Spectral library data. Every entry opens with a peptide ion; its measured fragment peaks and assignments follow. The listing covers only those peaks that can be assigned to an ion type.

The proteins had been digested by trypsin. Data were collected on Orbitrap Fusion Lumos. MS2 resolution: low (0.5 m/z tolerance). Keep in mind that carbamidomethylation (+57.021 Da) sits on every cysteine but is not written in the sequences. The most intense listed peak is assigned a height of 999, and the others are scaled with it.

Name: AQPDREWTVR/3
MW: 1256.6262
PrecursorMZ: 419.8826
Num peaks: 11
175.09 23 y1
183.09 39 b2-NH3
200.12 48 b2
353.61 30 y8^3
375.27 12 y3
423.93 104 y6^2
481.50 41 y7^2
529.95 999 y8^2
561.31 24 y4
690.38 27 y5
944.55 26 y7-NH3
Est. probability: 99%